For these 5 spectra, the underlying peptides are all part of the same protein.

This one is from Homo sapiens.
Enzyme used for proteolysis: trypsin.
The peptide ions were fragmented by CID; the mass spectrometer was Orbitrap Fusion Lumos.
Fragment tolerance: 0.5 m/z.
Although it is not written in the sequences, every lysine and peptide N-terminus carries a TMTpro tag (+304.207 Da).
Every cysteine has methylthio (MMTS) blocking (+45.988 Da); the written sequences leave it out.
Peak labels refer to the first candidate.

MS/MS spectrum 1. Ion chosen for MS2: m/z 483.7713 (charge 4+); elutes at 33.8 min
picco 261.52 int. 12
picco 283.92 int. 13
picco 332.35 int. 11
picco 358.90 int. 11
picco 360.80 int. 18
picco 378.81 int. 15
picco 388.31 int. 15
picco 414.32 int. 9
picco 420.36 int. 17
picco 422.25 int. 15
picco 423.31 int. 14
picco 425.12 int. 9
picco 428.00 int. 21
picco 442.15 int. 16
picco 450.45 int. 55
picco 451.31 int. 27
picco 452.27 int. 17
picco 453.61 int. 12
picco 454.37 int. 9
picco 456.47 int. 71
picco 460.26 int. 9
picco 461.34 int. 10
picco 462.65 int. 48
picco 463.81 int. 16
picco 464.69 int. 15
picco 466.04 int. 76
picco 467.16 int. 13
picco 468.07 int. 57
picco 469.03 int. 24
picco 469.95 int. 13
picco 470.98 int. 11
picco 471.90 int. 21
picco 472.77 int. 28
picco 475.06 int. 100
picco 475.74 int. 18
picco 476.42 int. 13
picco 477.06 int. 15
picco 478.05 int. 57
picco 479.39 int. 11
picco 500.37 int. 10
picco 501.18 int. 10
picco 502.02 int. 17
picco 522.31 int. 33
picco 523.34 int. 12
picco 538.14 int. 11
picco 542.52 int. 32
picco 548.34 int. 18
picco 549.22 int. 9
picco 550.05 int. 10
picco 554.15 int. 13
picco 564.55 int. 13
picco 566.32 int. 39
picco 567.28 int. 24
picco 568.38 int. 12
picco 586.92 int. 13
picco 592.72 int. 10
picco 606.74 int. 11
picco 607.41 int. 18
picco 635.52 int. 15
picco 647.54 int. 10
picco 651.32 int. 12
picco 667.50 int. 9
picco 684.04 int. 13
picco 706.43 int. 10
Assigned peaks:
mz,ion
456.47,y9^3
522.31,y4
523.34,y4 M+1
542.52,y6^2
566.32,b2
651.32,y5
684.04,y9^2
Call: M(+15.99)NPGEKEPIHR (prob. 0.99)

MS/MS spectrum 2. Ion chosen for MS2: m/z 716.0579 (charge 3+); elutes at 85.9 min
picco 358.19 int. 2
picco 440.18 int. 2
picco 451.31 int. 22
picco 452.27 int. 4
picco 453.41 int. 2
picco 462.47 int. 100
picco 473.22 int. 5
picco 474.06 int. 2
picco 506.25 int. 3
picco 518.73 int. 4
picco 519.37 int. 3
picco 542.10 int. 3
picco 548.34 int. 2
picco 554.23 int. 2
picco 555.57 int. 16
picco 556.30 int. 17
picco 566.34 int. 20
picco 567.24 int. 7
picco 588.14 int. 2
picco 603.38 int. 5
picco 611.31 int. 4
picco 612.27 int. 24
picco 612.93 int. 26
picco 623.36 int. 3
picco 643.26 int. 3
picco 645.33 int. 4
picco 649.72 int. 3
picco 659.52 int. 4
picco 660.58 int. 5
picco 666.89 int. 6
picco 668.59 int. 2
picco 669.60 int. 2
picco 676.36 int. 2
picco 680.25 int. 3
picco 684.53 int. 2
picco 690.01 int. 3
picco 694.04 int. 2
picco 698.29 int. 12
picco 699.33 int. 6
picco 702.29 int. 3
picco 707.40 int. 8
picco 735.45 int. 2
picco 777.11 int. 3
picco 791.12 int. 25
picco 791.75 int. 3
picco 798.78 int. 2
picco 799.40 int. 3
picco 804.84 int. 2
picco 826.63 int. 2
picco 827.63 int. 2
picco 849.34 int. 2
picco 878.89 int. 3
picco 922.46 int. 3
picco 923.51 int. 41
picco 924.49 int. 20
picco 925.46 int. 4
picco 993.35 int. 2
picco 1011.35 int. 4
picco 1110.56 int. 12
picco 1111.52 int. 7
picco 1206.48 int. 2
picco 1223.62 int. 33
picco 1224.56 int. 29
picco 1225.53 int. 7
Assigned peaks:
mz,ion
451.31,y1
452.27,y1 M+1
462.47,y5^2
506.25,b6^2
518.73,y6^2
548.34,y2-18
555.57,b7^2
566.34,y2
567.24,y2 M+1
612.27,b8^2
791.12,b11^2
799.40,b4
826.63,y4
923.51,y5
924.49,y5 M+1
1110.56,b7
1111.52,b7 M+1
1223.62,b8
1224.56,b8 M+1
Call: ESYDPDVIPLFDK (prob. 0.99)

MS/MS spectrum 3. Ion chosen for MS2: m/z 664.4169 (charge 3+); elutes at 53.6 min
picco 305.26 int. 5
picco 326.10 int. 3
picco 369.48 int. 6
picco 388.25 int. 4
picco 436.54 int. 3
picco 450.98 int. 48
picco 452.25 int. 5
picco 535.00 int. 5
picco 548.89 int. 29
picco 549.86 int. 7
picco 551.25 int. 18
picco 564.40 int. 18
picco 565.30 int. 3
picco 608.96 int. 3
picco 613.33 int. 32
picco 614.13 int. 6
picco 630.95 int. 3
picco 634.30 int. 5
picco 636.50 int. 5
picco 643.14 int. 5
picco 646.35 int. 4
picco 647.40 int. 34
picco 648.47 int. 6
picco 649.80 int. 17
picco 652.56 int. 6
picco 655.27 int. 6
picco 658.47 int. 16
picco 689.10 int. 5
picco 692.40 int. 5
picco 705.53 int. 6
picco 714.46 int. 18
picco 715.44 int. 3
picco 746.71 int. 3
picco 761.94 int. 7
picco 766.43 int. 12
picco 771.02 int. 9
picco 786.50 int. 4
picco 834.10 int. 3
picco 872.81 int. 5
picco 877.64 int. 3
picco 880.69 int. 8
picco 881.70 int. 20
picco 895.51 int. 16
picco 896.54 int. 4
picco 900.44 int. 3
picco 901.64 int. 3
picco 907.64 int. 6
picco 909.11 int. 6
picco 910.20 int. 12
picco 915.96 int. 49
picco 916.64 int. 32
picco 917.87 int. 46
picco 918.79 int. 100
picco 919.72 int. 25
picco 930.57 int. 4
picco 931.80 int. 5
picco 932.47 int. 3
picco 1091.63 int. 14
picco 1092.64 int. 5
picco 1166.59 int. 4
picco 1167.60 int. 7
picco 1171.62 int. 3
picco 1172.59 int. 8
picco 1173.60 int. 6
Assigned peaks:
mz,ion
450.98,b2^2
548.89,b4^2
564.40,y2
565.30,y2 M+1
613.33,b5^2
647.40,y3-18
658.47,precursor-18^3
714.46,b7^2
766.43,y4
771.02,b8^2
895.51,y5
896.54,y5 M+1
1091.63,y7
1092.64,y7 M+1
Call: KYPVETTLK (prob. 0.99)

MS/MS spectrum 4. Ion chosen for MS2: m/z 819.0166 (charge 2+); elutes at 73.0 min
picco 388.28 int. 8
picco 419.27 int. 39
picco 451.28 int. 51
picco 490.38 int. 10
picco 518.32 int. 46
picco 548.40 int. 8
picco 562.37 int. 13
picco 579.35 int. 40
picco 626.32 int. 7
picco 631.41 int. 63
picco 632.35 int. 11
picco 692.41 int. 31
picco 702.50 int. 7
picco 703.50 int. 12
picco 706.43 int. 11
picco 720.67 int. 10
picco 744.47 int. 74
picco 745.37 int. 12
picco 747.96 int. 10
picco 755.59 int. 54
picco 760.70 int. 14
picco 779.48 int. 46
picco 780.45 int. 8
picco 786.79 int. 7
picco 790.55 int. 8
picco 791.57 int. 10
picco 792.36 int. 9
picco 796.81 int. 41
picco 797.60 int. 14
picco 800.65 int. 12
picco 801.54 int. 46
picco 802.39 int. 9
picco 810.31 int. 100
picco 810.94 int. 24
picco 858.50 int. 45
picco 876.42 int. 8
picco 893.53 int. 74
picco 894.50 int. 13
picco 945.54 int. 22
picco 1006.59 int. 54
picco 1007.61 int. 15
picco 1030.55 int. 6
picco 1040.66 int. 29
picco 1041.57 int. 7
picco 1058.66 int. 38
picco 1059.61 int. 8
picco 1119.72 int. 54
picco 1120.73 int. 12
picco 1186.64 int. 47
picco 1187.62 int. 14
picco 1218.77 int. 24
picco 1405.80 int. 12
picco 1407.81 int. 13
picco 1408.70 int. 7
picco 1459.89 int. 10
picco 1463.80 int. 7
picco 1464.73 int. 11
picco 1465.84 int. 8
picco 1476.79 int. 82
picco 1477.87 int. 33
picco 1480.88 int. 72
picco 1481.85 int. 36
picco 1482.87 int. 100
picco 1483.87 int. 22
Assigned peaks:
mz,ion
419.27,b1
451.28,y1
490.38,a2
518.32,b2
562.37,y2-17
579.35,y2
631.41,b3
632.35,b3 M+1
692.41,y3
744.47,b4
745.37,b4 M+1
779.48,y4
780.45,y4 M+1
810.31,precursor-18^2
810.94,precursor-17^2
858.50,b5
876.42,y5-17
893.53,y5
894.50,y5 M+1
945.54,b6
1006.59,y6
1007.61,y6 M+1
1030.55,a7
1040.66,b7-18
1058.66,b7
1059.61,b7 M+1
1119.72,y7
1120.73,y7 M+1
1186.64,b8
1187.62,b8 M+1
1218.77,y8
Call: NVLLNSLQK (prob. 0.99)

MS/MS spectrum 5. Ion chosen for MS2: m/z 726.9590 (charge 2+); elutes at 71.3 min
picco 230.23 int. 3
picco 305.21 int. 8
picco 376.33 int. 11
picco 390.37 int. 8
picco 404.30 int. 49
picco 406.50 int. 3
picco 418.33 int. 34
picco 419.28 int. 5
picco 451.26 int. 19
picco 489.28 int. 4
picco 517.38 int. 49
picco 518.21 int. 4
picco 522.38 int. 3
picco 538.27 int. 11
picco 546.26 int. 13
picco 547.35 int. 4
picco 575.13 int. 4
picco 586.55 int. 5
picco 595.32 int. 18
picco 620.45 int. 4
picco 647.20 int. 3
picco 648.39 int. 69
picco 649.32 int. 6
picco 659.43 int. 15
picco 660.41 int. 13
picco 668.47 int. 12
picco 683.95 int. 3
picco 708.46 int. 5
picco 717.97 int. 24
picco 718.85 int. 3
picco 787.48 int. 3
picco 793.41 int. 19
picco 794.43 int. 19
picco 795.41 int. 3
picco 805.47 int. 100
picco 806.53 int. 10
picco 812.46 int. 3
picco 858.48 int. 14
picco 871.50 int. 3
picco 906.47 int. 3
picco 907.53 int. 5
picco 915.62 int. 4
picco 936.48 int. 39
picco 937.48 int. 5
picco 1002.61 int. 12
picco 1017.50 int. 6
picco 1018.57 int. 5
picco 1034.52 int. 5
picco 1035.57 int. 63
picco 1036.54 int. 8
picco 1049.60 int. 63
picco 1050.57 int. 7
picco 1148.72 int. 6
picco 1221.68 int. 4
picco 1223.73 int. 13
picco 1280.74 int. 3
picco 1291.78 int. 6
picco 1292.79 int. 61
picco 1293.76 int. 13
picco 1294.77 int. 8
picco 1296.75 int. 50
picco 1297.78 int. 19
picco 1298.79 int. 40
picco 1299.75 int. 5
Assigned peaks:
mz,ion
376.33,a1
404.30,b1
451.26,y1
489.28,a2
517.38,b2
518.21,b2 M+1
538.27,y2
595.32,y3
620.45,a3
648.39,b3
649.32,b3 M+1
708.46,y4
717.97,precursor-18^2
787.48,y5-18
805.47,y5
806.53,y5 M+1
858.48,b5
915.62,b6
936.48,y6
937.48,y6 M+1
1002.61,b7
1049.60,y7
1050.57,y7 M+1
Call: VIMPLGSK (prob. 0.99)

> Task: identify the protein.
Biorientation of chromosomes in cell division protein 1-like 1 (BOD1L1, Q8NFC6).